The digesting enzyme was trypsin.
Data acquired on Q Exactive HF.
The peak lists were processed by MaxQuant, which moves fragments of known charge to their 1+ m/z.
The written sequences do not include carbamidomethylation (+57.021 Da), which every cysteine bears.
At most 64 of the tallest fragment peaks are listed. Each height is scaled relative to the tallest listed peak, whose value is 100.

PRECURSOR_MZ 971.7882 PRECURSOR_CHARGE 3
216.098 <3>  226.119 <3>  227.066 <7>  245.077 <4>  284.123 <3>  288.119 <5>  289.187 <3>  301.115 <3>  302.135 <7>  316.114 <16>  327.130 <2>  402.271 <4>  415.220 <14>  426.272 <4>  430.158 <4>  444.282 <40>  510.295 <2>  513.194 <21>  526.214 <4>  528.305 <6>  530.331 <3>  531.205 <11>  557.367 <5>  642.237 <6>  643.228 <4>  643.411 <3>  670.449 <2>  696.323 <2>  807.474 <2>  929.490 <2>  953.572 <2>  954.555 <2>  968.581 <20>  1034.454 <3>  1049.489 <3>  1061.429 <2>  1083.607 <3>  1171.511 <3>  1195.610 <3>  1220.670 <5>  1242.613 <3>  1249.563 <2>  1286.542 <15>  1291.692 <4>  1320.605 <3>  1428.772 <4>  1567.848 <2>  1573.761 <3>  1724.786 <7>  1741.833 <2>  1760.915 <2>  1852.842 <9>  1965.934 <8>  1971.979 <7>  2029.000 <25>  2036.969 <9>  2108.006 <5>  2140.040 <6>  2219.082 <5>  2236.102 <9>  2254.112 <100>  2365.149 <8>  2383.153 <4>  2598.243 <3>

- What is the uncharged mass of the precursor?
  First m/z − 1.00728, then × 3: 2912.343 Da.

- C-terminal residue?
  Lysine, written K.

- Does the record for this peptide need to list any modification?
  Yes, the following: acetylation on the N-terminus.

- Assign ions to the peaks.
  * 289.187 = y3 +AAK
* 402.271 = y4 +L
* 530.331 = y5 +Q
* 643.411 = y6 +L
* 968.581 = y9 +PEV
* 1083.607 = y10 +D
* 1220.670 = y11 +H
* 1291.692 = y12 +A
* 1428.772 = y13 +H
* 1971.979 = y18
* 2029.000 = y19 +G
* 2254.112 = y21 +PQ
* 2383.153 = y22 +E
* 1242.613 = y23²⁺ +T
* 2598.243 = y24 +N
* 245.077 = b2 +[+42.0106]-SD
* 316.114 = b3 +A
* 430.158 = b4 +N
* 531.205 = b5 +T
* 2140.040 = y20-NH3
* 2236.102 = y21-H2O
* 2365.149 = y22-H2O
* 227.066 = b2-H2O
* 513.194 = b5-H2O
* 642.237 = b6-H2O
* 288.119 = a3
* 216.098 = internal NT
* 226.119 = internal PQ
* 301.115 = internal DAN
* 426.272 = internal LQLA

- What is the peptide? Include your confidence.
  [+42.0106]-SDANTEPQGPDTTEHAHDPEVLQLAAK
Estimated confidence: almost certain

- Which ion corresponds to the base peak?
  m/z 2254.112 is assigned as y21, that is, the last 21 residues (PQGPDTTEHAHDPEVLQLAAK), charge 1+.